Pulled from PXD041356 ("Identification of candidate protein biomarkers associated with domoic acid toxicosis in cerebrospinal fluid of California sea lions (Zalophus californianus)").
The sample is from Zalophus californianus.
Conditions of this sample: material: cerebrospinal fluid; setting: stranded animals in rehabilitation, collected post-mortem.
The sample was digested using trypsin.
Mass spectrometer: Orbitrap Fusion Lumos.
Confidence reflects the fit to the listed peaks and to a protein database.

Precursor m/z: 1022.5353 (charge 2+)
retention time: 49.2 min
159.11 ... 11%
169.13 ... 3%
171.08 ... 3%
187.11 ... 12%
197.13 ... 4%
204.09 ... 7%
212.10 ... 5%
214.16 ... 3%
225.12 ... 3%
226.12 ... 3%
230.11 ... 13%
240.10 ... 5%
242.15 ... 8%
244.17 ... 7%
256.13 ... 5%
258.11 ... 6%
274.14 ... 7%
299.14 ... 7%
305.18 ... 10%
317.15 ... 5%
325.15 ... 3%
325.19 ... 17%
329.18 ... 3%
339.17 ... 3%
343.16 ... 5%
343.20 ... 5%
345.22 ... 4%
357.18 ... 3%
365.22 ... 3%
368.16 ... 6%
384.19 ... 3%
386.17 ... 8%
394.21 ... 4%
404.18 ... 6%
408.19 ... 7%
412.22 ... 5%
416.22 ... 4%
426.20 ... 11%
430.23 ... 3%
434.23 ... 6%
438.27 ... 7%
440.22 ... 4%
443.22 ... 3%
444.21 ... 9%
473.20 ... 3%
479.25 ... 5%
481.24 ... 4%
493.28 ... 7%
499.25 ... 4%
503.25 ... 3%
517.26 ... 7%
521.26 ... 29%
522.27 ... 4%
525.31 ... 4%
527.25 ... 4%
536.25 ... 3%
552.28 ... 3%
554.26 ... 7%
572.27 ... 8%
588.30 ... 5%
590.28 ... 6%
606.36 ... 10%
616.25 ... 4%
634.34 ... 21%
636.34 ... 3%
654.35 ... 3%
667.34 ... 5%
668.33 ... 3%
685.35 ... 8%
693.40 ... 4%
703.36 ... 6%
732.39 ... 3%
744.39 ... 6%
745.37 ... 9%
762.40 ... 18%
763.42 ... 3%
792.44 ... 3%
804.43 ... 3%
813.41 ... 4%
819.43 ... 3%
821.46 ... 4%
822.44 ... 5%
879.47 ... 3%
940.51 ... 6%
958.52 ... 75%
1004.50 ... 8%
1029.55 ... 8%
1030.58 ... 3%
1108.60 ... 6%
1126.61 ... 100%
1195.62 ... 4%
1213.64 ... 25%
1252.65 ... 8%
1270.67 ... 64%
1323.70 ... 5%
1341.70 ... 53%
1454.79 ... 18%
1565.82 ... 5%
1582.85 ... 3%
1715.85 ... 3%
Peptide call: SVSSTQLAGSPAPVQLSEGTK
How sure: very high, 99%
Calculated mass: 2043.0484 Da
Precursor error: +3.7 ppm
Matched intensity: 76%
Bond coverage: 15 of 20
Taxon: Zalophus californianus
Precursor neutral mass: 2043.056 Da
Explained peaks:
- y3 +GTK, 305.18
- y4 +E, 434.23
- y5 +S, 521.26
- y6 +L, 634.34
- y7 +Q, 762.40
- y9 +PV, 958.52
- y10 +A, 1029.55
- y11 +P, 1126.61
- y12 +S, 1213.64
- y13 +G, 1270.67
- y14 +A, 1341.70
- y15 +L, 1454.79
- y16 +Q, 1582.85
- b2 +SV, 187.11
- b3 +S, 274.14
- b6 +STQ, 590.28
- b7 +L, 703.36
- y4-H2O, 416.22
- y5-H2O, 503.25
- y7-H2O, 744.39
- y7-NH3, 745.37
- y9-H2O, 940.51
- y11-H2O, 1108.60
- y13-H2O, 1252.65
- y14-H2O, 1323.70
- y16-NH3, 1565.82
- b3-H2O, 256.13
- b4-H2O, 343.16
- b5-H2O, 444.21
- b6-H2O, 572.27
- b7-H2O, 685.35
- b9-H2O, 813.41
- a2, 159.11
- internal PV-CO, 169.13
- internal PV, 197.13
- internal TQ-H2O, 212.10
- internal QL-CO, 214.16
- internal TQ, 230.11
- internal QL, 242.15
- internal STQ-H2O, 299.14
- internal STQ, 317.15
- internal PVQ, 325.19
- internal QLS, 329.18
- internal TQL, 343.20
- internal PAPV, 365.22
- internal SSTQ, 404.18
- internal PVQL, 438.27
- internal PAPVQ, 493.28
- internal PVQLS, 525.31
- internal PAPVQL, 606.36
- internal PVQLSE, 654.35